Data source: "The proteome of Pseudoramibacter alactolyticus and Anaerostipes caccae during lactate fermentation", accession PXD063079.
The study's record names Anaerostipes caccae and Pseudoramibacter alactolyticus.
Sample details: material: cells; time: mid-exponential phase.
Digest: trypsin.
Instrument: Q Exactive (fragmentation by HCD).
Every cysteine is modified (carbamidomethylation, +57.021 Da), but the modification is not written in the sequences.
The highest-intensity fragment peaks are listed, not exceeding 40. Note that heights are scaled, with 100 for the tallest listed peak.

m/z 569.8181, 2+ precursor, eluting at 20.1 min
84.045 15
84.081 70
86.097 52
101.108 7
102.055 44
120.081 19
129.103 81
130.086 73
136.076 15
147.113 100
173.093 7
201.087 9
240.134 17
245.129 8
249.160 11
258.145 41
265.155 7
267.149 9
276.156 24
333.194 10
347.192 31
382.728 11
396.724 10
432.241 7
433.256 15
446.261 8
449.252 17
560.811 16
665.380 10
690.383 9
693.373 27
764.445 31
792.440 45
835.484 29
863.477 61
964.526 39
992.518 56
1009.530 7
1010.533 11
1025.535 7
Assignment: LYRP[Oxidation]FVAEK
Reliability: 0.40
Precursor neutral mass: 1137.622 Da
Fragment annotation:
147.113: y1
276.156: y2
347.192: y3
446.261: y4
1025.535: y8
433.256: b3
693.373: b5
792.440: b6
396.724: b6++
863.477: b7
432.241: b7++
992.518: b8
129.103: y1-H2O
130.086: y1-NH3
258.145: y2-H2O
249.160: a2
665.380: a5
764.445: a6
835.484: a7
964.526: a8
560.811: parent-H2O++
173.093: internal AE-CO
201.087: internal AE
84.045: immonium E-H2O
84.081: immonium K-NH3
86.097: immonium L/I
101.108: immonium K
102.055: immonium E
120.081: immonium F
136.076: immonium Y